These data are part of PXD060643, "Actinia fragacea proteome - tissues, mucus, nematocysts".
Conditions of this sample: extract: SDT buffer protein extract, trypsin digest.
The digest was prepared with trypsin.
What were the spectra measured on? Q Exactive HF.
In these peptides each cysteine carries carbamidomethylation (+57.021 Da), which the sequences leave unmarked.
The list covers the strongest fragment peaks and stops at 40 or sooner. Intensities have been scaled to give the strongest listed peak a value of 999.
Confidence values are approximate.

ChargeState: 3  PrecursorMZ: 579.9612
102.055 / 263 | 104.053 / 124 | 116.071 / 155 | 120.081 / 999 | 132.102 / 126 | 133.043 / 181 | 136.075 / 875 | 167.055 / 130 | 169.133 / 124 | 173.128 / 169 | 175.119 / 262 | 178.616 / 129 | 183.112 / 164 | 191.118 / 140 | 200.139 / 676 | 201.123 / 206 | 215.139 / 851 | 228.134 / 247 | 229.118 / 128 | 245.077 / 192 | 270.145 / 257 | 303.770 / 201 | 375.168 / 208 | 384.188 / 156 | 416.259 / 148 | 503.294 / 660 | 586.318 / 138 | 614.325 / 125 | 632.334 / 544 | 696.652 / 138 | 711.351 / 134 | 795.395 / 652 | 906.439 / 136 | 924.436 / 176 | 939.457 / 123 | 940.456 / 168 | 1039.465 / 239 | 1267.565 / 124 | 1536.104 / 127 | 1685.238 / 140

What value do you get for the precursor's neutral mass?
It comes to 1736.862 Da, via (m/z − 1.00728) × 3.

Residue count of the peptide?
Peptide length = 15 residues.

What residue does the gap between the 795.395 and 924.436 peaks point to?
Subtraction gives 129.041, which matches the residue mass of glutamate (E) (129.043).

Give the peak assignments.
175.119 -> y1, 416.259 -> y3, 503.294 -> y4, 632.334 -> y5, 795.395 -> y6, 924.436 -> y7, 1039.465 -> y8, 228.134 -> b2, 586.318 -> b6, 614.325 -> y5-H2O, 384.188 -> b4-H2O, 200.139 -> a2, 173.128 -> int(IS-CO), 183.112 -> int(IS-H2O), 201.123 -> int(IS), 229.118 -> int(LD), 245.077 -> int(DE), 102.055 -> immonium E, 136.075 -> immonium Y

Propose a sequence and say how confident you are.
NISSLALDEYESLQR
ID confidence: 0.99

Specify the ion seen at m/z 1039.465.
m/z 1039.465 is assigned as y8, that is, the last 8 residues (DEYESLQR), charge 1+.

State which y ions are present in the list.
y1, y3, y4, y5, y6, y7 and y8.

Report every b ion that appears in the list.
b2 and b6.